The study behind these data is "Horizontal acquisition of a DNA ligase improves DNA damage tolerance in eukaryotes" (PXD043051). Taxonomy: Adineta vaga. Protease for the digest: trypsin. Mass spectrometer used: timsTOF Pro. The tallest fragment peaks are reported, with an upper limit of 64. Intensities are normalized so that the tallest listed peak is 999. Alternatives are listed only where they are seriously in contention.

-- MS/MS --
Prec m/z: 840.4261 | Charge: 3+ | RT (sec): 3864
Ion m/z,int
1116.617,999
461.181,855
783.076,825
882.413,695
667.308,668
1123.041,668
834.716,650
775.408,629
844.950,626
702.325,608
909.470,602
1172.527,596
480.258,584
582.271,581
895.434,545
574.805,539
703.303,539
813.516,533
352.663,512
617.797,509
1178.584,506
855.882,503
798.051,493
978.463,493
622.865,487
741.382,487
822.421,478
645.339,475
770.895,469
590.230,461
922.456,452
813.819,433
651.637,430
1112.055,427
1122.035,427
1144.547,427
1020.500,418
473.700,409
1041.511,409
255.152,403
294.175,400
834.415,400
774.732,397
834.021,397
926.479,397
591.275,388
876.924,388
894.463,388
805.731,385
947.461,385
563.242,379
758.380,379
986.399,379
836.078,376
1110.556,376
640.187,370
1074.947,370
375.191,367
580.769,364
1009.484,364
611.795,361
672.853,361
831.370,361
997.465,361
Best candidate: GDKC[Carbamidomethyl]ELQC[Carbamidomethyl]AVNKPNIALQWFK
Match confidence: probable
Mods: carbamidomethylation on C4 and carbamidomethylation on C8
Elemental formula: C111H175N31O32S2
Calculated mass: 2518.2461 Da
Backbone bonds with an ion: 8 of 20
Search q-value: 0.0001
Neutral mass: 2518.256 Da
Residues whose order the peaks leave open: G1-D2, K3-C4, C8-N11, P13-Q18, W19-K21
Identified fragments: y9 (1116.617), b4 (461.181), y19+++ (783.076), y6-NH3 (775.408), y14++ (844.950), b12++ (702.325), y3 (480.258), b6 (703.303), b20-NH3++ (1178.584), y10++ (622.865), b5 (590.230), b18++ (1020.500), precursor-H2O+++ (834.415), b17-H2O++ (947.461), b7 (831.370)